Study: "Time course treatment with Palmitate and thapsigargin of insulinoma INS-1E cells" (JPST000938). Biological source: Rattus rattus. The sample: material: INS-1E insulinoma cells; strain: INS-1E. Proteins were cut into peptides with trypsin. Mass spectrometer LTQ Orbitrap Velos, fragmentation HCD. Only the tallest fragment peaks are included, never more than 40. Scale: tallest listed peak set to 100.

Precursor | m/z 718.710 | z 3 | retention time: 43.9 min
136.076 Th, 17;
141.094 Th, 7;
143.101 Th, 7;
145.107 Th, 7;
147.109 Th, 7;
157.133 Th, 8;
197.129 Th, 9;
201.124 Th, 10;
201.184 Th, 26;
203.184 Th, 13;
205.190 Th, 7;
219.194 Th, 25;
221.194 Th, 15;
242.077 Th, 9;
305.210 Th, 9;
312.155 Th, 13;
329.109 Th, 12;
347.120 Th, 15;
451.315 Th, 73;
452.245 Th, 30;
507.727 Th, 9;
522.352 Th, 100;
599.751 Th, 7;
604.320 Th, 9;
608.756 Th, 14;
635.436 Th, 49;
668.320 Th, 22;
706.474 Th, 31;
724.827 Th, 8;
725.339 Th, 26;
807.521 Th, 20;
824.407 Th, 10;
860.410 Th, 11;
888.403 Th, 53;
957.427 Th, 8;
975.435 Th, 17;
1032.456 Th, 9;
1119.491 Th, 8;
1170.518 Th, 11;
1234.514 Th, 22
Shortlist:
1. [iTRAQ8plex]-M[Oxidation]TDGYSGSDLTALAK[iTRAQ8plex], almost certain, 99%
Modifications: an iTRAQ 8-plex tag on the N-terminus, oxidation on M1 and an iTRAQ 8-plex tag on K15 | Backbone bonds with an ion: 13 of 14 | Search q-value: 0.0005 | Order not shown by the fragments: T2-D3
Labelled peaks: {"136.076": "Imm-Y", "305.210": "whole tag", "347.120": "internal SGSD", "451.315": "y1", "452.245": "b1", "522.352": "y2", "604.320": "b3-CH4SO", "635.436": "y3", "668.320": "b3", "706.474": "y4", "725.339": "b4", "807.521": "y5", "824.407": "b5-CH4SO", "860.410": "a5", "888.403": "b5", "957.427": "b6-H2O", "975.435": "b6", "1032.456": "b7", "1119.491": "b8", "1170.518": "b9-CH4SO", "1234.514": "b9"}